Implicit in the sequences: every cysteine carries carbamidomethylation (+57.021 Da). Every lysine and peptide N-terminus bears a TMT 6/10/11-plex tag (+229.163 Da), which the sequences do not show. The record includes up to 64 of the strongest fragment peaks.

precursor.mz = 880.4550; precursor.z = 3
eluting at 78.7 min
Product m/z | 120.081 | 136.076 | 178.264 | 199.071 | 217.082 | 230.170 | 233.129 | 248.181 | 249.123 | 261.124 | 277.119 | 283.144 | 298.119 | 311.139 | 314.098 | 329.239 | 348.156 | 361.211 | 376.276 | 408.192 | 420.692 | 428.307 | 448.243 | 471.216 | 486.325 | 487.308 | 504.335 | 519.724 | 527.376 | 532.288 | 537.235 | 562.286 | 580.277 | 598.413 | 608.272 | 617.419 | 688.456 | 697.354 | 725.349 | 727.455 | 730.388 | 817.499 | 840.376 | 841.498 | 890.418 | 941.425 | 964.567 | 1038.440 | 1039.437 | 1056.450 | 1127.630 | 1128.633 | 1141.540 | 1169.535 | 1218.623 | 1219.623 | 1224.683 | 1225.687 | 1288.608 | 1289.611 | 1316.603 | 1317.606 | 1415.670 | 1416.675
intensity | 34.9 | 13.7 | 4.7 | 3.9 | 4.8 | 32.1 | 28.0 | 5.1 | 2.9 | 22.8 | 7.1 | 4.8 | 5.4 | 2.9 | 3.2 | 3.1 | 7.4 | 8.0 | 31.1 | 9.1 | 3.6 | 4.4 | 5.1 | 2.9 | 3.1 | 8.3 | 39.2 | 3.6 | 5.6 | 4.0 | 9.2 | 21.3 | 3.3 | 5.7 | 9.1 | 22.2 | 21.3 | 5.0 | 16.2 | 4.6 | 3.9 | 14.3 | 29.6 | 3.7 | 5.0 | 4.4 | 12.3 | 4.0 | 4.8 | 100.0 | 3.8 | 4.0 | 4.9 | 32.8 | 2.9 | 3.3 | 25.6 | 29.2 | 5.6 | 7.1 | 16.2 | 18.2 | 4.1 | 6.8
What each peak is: y1 376.276, y2 504.335, y3 617.419, y4 688.456, y5 817.499, y6 964.567, y7 1127.630, y8 1224.683, b1 361.211, b2 448.243, b3 562.286, b4 725.349, b5 840.376, b6 941.425, b7 1056.450, b8 1169.535, b9 1316.603, b10 1415.670, y2-H2O 486.325, y2-NH3 487.308, b7-H2O 1038.440, a4 697.354, a8 1141.540, a9 1288.608, internal DT-H2O 199.071, internal DT 217.082, internal PY-CO 233.129, internal FE-CO 249.123, internal PY 261.124, internal FE 277.119, internal YF-CO 283.144, internal YF 311.139, internal FEA 348.156, internal PYF 408.192, internal PYFE 537.235, internal PYFEA 608.272, imm(F) 120.081, imm(Y) 136.076, cleaved tag 230.170, b7-H2O M+1 1039.437, y7 M+1 1128.633, y8 M+1 1225.687, a9 M+1 1289.611, b9 M+1 1317.606, b10 M+1 1416.675
Best hit: MSNYDTDLFVPYFEAIQK (confidence 0.99)
Modified residues: only the fixed ones
Matched intensity: 90%
Source protein: Alanine--tRNA ligase (Aars1, G3IG23)
Taxon: Cricetulus griseus
Residues the ladder does not order: none

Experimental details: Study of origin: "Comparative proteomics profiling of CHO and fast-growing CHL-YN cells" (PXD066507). The analysed material came from Cricetulus griseus. Sample conditions: tmt channels: CHO-K1-IgG cells, CHL-YN-IgG cells, lung tissue (triplicates); fraction: 12. Enzyme: trypsin. MS/MS on Orbitrap Fusion Lumos, fragmentation by HCD.